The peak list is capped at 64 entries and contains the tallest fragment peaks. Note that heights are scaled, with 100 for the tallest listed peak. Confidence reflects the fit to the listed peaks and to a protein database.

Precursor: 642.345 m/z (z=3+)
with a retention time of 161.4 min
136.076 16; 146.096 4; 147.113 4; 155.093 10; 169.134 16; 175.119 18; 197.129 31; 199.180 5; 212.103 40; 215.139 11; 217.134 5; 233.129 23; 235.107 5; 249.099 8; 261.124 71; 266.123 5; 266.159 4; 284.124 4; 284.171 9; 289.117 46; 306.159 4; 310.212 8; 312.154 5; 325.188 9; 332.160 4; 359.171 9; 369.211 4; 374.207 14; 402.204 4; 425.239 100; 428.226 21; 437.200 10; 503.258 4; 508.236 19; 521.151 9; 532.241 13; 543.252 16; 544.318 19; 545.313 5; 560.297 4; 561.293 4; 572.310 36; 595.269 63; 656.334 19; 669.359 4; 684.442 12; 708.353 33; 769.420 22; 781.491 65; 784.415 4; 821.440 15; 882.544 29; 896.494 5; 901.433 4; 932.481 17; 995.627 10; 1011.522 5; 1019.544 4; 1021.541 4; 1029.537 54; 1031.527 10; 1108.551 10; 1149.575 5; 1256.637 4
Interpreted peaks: 136.076 = imm Y | 147.113 = y1 | 169.134 = a2 | 197.129 = b2 | 266.159 = y2-18 | 284.171 = y2 | 310.212 = b3 | 325.188 = int PNL | 359.171 = int FPN | 374.207 = int LPY | 425.239 = b4 | 428.226 = y4 | 543.252 = y5 | 572.310 = b5 | 656.334 = y6 | 669.359 = b6 | 769.420 = y7 | 896.494 = b8 | 932.481 = y8 | 1011.522 = y9-18 | 1029.537 = y9
Best match: [Delta:H(2)C(2)]-LGLDFPNLPYLIDGSHK (probable, 90%)
Theoretical neutral mass: 1924.0094 Da
Explained intensity: 40%
Cleavages seen: 13 of 16
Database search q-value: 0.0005
Order not shown by the fragments: L1-G2, N7-L8, G14-S15

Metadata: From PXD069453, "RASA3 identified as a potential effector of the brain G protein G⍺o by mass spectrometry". The sample derives from Mus musculus. Sample details: material: whole brain lysate immunoprecipitate; treatment: anti-Gαo IP, GDP; dose: 100 µM nucleotide; extract: gel plug in-gel tryptic digest. Peptides were produced with trypsin as the protease. Data were collected on Q Exactive Plus.